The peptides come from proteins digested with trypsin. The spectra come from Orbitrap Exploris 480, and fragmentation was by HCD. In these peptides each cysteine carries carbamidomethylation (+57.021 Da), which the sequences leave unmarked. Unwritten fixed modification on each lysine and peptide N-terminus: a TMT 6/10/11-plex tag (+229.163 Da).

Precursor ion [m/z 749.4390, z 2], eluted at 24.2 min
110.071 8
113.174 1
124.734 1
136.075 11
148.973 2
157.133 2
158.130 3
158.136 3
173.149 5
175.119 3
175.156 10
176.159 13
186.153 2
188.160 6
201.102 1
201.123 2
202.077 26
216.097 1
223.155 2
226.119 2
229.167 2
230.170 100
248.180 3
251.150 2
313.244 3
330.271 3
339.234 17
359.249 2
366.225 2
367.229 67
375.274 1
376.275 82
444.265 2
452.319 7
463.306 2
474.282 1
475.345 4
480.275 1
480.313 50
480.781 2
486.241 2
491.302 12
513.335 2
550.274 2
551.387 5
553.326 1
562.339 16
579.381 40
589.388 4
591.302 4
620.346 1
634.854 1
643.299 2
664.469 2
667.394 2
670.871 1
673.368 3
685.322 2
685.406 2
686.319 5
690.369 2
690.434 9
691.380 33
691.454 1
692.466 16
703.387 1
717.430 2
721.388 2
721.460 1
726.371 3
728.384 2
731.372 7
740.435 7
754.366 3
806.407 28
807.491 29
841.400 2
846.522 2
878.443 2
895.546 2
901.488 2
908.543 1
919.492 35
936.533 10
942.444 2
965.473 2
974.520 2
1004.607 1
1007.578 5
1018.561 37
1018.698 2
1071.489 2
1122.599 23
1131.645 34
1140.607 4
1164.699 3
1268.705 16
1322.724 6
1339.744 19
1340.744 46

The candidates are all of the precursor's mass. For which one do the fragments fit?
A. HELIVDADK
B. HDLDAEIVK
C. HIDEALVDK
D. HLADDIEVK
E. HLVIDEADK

Best fit: E

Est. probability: 99%
Fragment annotation: 110.071 = imm(H), 230.170 = cleaved tag, 339.234 = a1+, 359.249 = y1-NH3+, 367.229 = b1+, 376.275 = y1+, 452.319 = a2+, 480.313 = b2+, 491.302 = y2+, 551.387 = a3+, 562.339 = y3+, 579.381 = b3+, 664.469 = a4+, 673.368 = y4-H2O+, 691.380 = y4+, 692.466 = b4+, 740.435 = parent-H2O++, 806.407 = y5+, 807.491 = b5+, 901.488 = y6-H2O+, 908.543 = a6+, 919.492 = y6+, 936.533 = b6+, 1007.578 = b7+, 1018.561 = y7+, 1122.599 = b8+, 1131.645 = y8+